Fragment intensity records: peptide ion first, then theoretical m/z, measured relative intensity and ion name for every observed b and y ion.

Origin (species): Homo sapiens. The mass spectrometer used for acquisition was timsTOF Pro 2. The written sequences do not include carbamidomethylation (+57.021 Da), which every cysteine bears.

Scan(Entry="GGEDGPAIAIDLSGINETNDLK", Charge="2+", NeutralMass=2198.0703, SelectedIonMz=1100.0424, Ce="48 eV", peak_mz=np.array([260.197, 375.224, 416.141, 584.231, 590.314, 697.315, 719.357, 768.352, 833.400, 881.436, 946.484, 996.463, 1003.505, 1090.537, 1109.547, 1196.579, 1203.622, 1318.649, 1366.685, 1431.733, 1502.770]), rel=np.array([4602, 3635, 3523, 2500, 2954, 10000, 2443, 4829, 4204, 6875, 3806, 1989, 2842, 2500, 2783, 2671, 6138, 2159, 1193, 625, 4546]), assignment=["y2", "y3", "b5", "b7", "y5", "b8", "y6", "b9", "y7", "b10", "y8", "b11", "y9", "y10", "b12", "b13", "y11", "y12", "b15", "y13", "y14"])

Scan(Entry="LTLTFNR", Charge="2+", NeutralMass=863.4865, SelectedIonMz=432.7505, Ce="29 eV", peak_mz=np.array([215.139, 328.223, 436.230, 537.278, 650.362, 751.410]), rel=np.array([3979, 1237, 1104, 9834, 10000, 3311]), assignment=["b2", "b3", "y3", "y4", "y5", "y6"])

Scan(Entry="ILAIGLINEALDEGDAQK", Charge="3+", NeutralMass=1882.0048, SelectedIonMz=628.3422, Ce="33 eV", peak_mz=np.array([227.175, 298.213, 346.208, 411.297, 461.235, 468.318, 518.257, 581.402, 595.270, 647.299, 694.486, 708.354, 762.326, 793.407, 808.529, 828.926, 875.411, 885.468, 937.572, 946.448, 1008.609, 1075.490, 1189.533, 1302.617]), rel=np.array([3389, 1897, 10000, 1680, 2656, 2927, 8511, 2874, 2817, 1843, 2330, 2168, 7290, 3687, 2874, 3035, 6367, 2466, 2439, 3008, 813, 1328, 2357, 1030]), assignment=["b2", "b3", "y3", "b4", "y4", "b5", "y5", "b6", "y11++", "y6", "b7", "y13++", "y7", "y15++", "b8", "y16++", "y8", "y17++", "b9", "y9", "b10", "y10", "y11", "y12"])